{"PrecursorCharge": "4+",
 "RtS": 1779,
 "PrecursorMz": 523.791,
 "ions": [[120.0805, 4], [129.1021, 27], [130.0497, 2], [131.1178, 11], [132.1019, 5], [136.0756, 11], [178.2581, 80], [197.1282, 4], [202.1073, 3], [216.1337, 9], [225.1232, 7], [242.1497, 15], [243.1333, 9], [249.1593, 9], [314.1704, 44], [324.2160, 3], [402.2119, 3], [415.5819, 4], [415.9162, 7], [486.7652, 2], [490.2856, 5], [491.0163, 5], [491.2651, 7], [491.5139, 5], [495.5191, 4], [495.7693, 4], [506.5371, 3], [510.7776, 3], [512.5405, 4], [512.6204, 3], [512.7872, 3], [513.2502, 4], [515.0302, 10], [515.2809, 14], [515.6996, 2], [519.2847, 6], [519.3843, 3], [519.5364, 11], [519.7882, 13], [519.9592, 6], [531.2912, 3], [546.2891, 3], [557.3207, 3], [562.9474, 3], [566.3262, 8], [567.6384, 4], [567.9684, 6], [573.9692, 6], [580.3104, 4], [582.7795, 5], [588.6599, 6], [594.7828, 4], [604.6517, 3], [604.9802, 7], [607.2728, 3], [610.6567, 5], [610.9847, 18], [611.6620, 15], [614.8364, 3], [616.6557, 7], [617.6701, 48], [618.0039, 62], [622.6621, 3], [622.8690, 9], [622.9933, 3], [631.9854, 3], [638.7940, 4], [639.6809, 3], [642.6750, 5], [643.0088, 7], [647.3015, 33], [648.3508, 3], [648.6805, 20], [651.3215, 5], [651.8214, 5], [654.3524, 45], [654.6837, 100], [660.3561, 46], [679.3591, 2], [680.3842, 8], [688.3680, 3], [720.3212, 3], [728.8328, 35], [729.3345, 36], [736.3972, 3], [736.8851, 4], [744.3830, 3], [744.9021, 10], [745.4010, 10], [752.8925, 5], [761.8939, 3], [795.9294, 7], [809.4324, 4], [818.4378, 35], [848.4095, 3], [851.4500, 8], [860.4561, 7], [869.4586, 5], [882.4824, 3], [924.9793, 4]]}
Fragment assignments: 120.0805 immonium F | 132.1019 y1 | 225.1232 b2-NH3 | 242.1497 b2 | 243.1333 y2-H2O | 415.5819 y10+++ | 490.2856 y4 | 495.5191 y16++++ | 495.7693 y16++++ isotope | 519.2847 parent-H2O++++ | 519.5364 parent-NH3++++ | 519.7882 parent-NH3++++ isotope | 557.3207 y9-H2O++ | 566.3262 y9++ | 588.6599 y14+++ | 617.6701 y15+++ | 618.0039 y15+++ isotope | 622.8690 y10++ | 654.3524 b16+++ | 654.6837 b16+++ isotope | 660.3561 y16+++ | 736.3972 y12-NH3++ | 744.9021 y12++ | 745.4010 y12++ isotope | 809.4324 y13-H2O++ | 818.4378 y13++ | 848.4095 b7 | 882.4824 y14++
Call: IQSKFEDLNKRKDTKEI (prob. 99%)
PTMs: none
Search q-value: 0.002
Observed mass: 2091.135 Da
Order not fixed by the main ion series: E6-D7, N9-D13, T14-E16

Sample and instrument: This one is from Homo sapiens. Sample conditions: material: brain tumor tissue; clinical group: medulloblastoma; extract: HLA class II immunoprecipitation (Tü39 and L243). Protease treatment was omitted before the peptides were measured. Run on Orbitrap Fusion Lumos, fragmented with HCD.